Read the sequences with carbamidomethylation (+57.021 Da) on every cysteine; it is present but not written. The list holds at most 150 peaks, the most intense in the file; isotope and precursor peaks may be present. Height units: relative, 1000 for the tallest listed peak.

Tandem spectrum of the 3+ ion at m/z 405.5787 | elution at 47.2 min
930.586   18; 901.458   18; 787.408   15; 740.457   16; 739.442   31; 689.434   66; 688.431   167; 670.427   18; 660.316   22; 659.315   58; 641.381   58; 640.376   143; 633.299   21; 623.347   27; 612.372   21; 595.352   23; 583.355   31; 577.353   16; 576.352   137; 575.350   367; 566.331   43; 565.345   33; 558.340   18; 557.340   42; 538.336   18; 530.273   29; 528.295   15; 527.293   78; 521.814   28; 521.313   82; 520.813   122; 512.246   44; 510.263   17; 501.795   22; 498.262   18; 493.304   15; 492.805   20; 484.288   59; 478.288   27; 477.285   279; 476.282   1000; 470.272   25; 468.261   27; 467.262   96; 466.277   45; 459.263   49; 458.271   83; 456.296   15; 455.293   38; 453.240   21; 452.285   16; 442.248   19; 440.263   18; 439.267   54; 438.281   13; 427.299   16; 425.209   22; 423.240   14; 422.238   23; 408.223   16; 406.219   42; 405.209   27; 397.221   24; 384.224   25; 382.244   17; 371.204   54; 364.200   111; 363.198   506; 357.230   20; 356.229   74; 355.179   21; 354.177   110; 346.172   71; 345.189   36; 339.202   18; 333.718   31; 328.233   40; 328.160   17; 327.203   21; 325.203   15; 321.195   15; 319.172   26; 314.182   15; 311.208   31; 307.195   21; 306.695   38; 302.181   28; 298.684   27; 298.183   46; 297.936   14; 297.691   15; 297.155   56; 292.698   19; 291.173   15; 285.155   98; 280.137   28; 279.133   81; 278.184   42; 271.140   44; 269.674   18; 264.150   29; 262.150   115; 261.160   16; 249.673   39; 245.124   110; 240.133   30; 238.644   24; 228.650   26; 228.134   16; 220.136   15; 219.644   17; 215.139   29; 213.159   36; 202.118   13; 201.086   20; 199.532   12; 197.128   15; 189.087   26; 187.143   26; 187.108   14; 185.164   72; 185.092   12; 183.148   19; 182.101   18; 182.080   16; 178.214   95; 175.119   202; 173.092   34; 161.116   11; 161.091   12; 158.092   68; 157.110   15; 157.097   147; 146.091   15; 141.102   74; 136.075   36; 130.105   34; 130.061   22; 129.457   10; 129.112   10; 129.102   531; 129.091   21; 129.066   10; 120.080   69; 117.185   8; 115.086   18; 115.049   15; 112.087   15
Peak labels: 175.119 y1+ +R; 262.150 y2+ +S; 363.198 y3+ +T; 182.101 y3++; 476.282 y4+ +L; 238.644 y4++; 575.350 y5+ +V; 688.431 y6+ +L; 157.097 b2+ +GV; 285.155 b3+ +Q; 527.293 b4+ +K(+114.04); 264.150 b4++; 640.376 b5+ +L; 739.442 b6+ +V; 157.110 y1-H2O+; 158.092 y1-NH3+; 245.124 y2-NH3+; 345.189 y3-H2O+; 346.172 y3-NH3+; 458.271 y4-H2O+; 557.340 y5-H2O+; 670.427 y6-H2O+; 510.263 b4-NH3+; 623.347 b5-NH3+; 129.102 a2+; 161.091 internal TS-CO; 185.164 internal LV-CO; 187.143 internal LT-CO; 189.087 internal TS; 197.128 internal LT-H2O; 213.159 internal LV; 215.139 internal LT; 228.134 internal VQ; 328.233 internal K(+114.04)L-CO; 356.229 internal K(+114.04)L; 371.204 internal QK(+114.04); 455.293 internal K(+114.04)LV; 470.272 internal VQK(+114.04); 484.288 internal QK(+114.04)L; 583.355 internal VQK(+114.04)L; 112.087 imm(R-NH3); 129.112 imm(R); 357.230 internal K(+114.04)L 13C; 364.200 y3+ 13C; 456.296 internal K(+114.04)LV 13C; 477.285 y4+ 13C; 478.288 y4+ 13C2; 528.295 b4+ 13C; 558.340 y5-H2O+ 13C; 576.352 y5+ 13C; 577.353 y5+ 13C2; 641.381 b5+ 13C; 689.434 y6+ 13C
Rank 1: GVQK(+114.04)LVLTSR
Probability correct: 0.99
Modified residues: a diglycine remnant of ubiquitin on K4
Elemental formula: C52H95N17O16
Theoretical neutral mass: 1213.7143 Da
Intensity explained: 65%
Bonds covered: 8 of 9
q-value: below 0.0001
Protein's organism: Homo sapiens
Residues whose order the peaks leave open: G1-V2

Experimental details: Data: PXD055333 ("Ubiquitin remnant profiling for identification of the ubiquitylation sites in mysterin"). Taxonomy: Homo sapiens. Recorded for this sample: strain: HEK293T; material: cells; genotype: mysterin RZ finger mutant (H4509A) overexpression; extract: K-ε-GG ubiquitin remnant peptide enrichment. Digestion enzyme: trypsin. The peptide ions were fragmented by HCD; the mass spectrometer was Orbitrap Fusion Lumos.